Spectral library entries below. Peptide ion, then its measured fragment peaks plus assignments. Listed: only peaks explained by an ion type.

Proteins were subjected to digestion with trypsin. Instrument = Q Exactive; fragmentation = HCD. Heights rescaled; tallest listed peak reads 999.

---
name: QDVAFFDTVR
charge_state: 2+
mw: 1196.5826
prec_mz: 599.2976
m_z: [158.091,175.118,216.096,226.081,227.064,244.091,325.148,326.132,343.159,375.233,396.185,397.169,414.195,490.260,590.288,590.789,637.324,784.395,855.426,954.497,1069.516]
i: [140,622,163,559,243,554,217,594,272,569,221,260,62,374,321,340,999,918,887,523,209]
ann: ["y1-17","y1","a2","b2-18","b2-17","b2","b3-18","b3-17","b3","y3","b4-18","b4-17","b4","y4","parent-18^2","parent-18^2 iso1","y5","y6","y7","y8","y9"]
Confidence: near certain, 99%

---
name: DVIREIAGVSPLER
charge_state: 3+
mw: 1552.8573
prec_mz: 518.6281
m_z: [157.096,157.133,158.091,175.118,183.148,185.091,185.128,185.163,187.107,211.143,213.158,226.119,244.128,257.651,301.167,304.161,417.245,497.268,514.296,583.318,585.330,601.328,613.328,613.845,698.414,700.392,726.411,757.415,769.454,797.449,854.470,953.532]
i: [179,82,54,579,67,50,42,39,56,89,48,53,71,385,44,79,266,85,999,50,83,988,368,70,81,91,169,287,77,162,949,173]
ann: ["internal GV","internal IA-28","y1-17","y1","internal PL-28","internal SP","internal IA","internal VI-28","a2","internal PL","internal VI","internal GVS-18","internal GVS","y4^2","y5^2","y2","y3","y4-17","y4","y5-18","a5","y5","b5","y11^2","a6","y6","b6","y7","a7","b7","b8","b9"]
Confidence: very likely, 95%
Alternatives: DIVREIAGVSPLER (long shot, 5%)

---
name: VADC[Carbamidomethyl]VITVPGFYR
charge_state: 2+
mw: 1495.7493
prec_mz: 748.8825
m_z: [155.081,158.092,171.112,175.118,185.163,201.122,213.160,215.138,232.110,260.106,276.064,286.139,302.147,338.179,347.099,373.186,375.132,418.175,446.168,488.215,517.241,545.235,622.296,639.321,738.389,741.362,839.435,952.520,1051.591,1211.605,1212.612,1326.638]
i: [31,27,196,227,34,41,28,77,112,121,182,209,25,30,128,35,173,69,247,25,75,97,197,955,242,24,863,999,261,86,91,118]
ann: ["internal PG","y1-17","b2","y1","internal VI-28","internal TV","internal VI","internal IT","internal C[Carbamidomethyl]V-28","internal C[Carbamidomethyl]V","internal DC[Carbamidomethyl]","b3","internal PGF","y2","internal ADC[Carbamidomethyl]","internal C[Carbamidomethyl]VI","internal DC[Carbamidomethyl]V","a4","b4","internal DC[Carbamidomethyl]VI","a5","b5","y5-17","y5","y6","b7-18","y7","y8","y9","y10","y10 iso1","y11"]
Confidence: near certain, 99%